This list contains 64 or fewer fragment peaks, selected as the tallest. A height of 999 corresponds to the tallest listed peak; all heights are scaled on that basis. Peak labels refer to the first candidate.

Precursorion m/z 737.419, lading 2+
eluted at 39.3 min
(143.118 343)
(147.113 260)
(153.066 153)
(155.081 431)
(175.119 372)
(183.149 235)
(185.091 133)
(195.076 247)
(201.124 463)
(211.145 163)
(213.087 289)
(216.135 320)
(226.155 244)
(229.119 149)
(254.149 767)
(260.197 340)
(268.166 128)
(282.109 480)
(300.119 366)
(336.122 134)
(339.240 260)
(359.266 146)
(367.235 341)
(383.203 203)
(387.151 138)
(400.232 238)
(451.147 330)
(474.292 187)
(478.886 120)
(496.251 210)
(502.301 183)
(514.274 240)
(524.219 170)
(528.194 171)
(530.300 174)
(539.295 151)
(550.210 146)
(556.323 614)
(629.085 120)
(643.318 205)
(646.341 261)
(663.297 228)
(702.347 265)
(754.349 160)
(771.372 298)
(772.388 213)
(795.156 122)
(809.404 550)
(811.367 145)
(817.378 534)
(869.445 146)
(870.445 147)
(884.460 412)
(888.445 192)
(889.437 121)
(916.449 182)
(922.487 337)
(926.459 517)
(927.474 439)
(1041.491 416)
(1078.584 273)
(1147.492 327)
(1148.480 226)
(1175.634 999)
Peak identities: 143.118: a2, 147.113: y1, 254.149: internal-PGV, 260.197: y2, 336.122: internal-YGD, 339.240: internal-LKP, 359.266: y3, 367.235: internal-PGVI, 387.151: internal-GDDV, 451.147: internal-YGDD, 474.292: y4, 530.300: internal-PGVIY, 646.341: y6, 809.404: y7, 922.487: y8, 1078.584: y10, 1175.634: y11
Peptide: GLKPGVIYGDDVLK, 99%
Modified residues: none
Molecular formula: C68H112N16O20
Matched intensity: 33%
Bonds covered: 9 of 13
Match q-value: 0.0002
Protein match: Fructose-bisphosphate aldolase (MMYC01_201349, G0Z837)
Protein positions: 9-22
Cleavage: one end was not made by the enzyme
Order taken from the database: G1-K3, G5-V6, G9-D10

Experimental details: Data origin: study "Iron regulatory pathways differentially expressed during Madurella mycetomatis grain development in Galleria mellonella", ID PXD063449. Taxon: Madurella mycetomatis. Experimental condition: strain: MM55; material: mycelia; treatment: iron limitation; time: 7 days; medium: iron-deplete yeast nitrogen base with glucose and glutamine, pH 6.5; extract: SDS lysate, FASP tryptic digest. Protease used: trypsin. Note that the data were acquired on Q Exactive with HCD fragmentation.